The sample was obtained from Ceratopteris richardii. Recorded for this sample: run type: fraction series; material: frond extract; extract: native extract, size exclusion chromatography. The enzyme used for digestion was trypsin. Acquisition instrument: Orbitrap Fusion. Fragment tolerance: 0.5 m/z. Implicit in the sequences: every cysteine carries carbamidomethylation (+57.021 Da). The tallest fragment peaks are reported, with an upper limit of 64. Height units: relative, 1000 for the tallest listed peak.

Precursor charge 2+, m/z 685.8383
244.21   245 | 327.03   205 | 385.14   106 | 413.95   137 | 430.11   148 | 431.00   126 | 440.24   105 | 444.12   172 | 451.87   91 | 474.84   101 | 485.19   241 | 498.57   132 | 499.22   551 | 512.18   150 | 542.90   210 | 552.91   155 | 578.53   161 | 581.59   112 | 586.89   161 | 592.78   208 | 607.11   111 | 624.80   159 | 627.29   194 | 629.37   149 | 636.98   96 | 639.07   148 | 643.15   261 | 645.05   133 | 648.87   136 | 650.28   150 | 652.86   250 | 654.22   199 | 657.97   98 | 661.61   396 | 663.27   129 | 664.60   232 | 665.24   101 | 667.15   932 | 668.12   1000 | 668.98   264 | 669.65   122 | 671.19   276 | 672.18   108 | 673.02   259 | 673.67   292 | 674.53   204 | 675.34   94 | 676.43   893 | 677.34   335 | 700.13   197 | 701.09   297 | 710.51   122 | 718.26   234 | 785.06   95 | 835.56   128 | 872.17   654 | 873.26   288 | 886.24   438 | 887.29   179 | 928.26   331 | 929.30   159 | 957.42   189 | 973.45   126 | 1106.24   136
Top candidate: AAEAAAWGGSPPSAK (0.99)
Modifications: none
Elemental formula: C60H91N17O20
Calculated monoisotopic mass: 1369.6626 Da
Error: -0.4 ppm
Matched intensity: 31%
Backbone bonds with an ion: 7 of 14
From protein: Sec-independent protein translocase protein TATB, chloroplastic (KP509_39G008300, A0A8T2PY27)
Position in protein: 214-228
Order taken from the database: A2-A5, P11-K15
Labelled peaks: 499.22 (y5), 643.15 (y7), 700.13 (y8), 886.24 (y9), 957.42 (y10), 650.28 (y14++), 413.95 (b5), 485.19 (b6), 671.19 (b7), 785.06 (b9), 872.17 (b10), 676.43 (p-H2O++), 672.18 (b7 M+1), 873.26 (b10 M+1), 887.29 (y9 M+1)